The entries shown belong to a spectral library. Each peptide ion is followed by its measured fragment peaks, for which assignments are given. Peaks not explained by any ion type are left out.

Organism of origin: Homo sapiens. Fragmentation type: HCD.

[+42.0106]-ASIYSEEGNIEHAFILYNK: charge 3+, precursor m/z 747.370
120.0809 126 imm F
129.1025 417 y1-H2O
130.0865 91 y1-NH3
136.0758 792 imm Y
147.1129 186 y1
173.1285 568 SI-CO internal
183.0764 239 b2-H2O
189.0867 76 SE-CO internal
201.0872 357 b2
201.1233 136 SI internal
217.0822 127 SE internal
223.1077 99 YS-CO internal
233.0916 93 YS-H2O internal
244.1293 187 y2-NH3
249.1600 282 IY-CO internal
251.1028 135 YS internal
261.1559 700 y2
277.1548 158 IY internal
286.1761 399 a3
296.1606 999 b3-H2O
301.1135 77 EGN internal
314.1711 846 b3
407.1933 78 y3-NH3
424.2190 583 y3
477.2351 160 b4
537.3033 498 y4
650.3881 173 y5
709.8755 254 y12++
765.3982 78 y13-H2O++
774.3992 199 y13++
797.4586 185 y6
830.4111 106 y14-NH3++
838.9212 178 y14++
839.4199 218 y14++ M+1
868.4978 204 y7
873.9255 88 y15-NH3++
874.4320 129 y15-NH3++ M+1
882.4348 673 y15++
954.9618 119 y16-H2O++
955.4575 163 y16-NH3++
963.9657 796 y16++
988.5216 80 y8-NH3
1005.5520 298 y8
1134.5963 356 y9
1247.6688 97 y10
1418.7334 124 y12
Confidence: secure